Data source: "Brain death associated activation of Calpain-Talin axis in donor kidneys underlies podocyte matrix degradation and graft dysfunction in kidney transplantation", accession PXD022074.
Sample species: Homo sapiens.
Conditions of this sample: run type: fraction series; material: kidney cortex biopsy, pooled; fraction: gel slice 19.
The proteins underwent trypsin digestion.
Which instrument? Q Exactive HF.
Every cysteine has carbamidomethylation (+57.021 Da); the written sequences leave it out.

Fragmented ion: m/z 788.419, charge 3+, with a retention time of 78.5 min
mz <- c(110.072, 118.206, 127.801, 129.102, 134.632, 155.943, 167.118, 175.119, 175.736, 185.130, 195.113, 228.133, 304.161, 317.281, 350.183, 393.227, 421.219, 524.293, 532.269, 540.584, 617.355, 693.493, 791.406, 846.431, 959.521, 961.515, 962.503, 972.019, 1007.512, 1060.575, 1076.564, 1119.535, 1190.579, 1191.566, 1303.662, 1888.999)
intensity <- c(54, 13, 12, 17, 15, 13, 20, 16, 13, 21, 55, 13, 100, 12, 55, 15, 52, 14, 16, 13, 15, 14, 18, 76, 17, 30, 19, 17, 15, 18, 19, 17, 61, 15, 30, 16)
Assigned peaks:
175.12 → y1 +R
304.16 → y2 +E
532.27 → y4 +LD
846.43 → y7 +GEK
959.52 → y8 +I
1119.54 → y9 +C
1190.58 → y10 +A
1303.66 → y11 +I
972.02 → y18++
350.18 → b3 +[Acetyl]-VAH
421.22 → b4 +A
791.41 → b8
961.52 → b10 +LG
1060.58 → b11 +V
195.11 → b2-H2O
185.13 → a2
393.23 → a4
228.13 → internal-GLG
110.07 → H immonium
Match: [Acetyl]-VAHALAEGLGVIACIGEKLDER
ID confidence: 85%
Alternatives: -
PTMs: acetylation on the N-terminus; Elemental formula: C102H171N29O33S; Calculated monoisotopic mass: 2362.2315 Da; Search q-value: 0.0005; Protein match: Triosephosphate isomerase (TPI1, P60174); Location: 114-135; Measured neutral mass: 2362.235 Da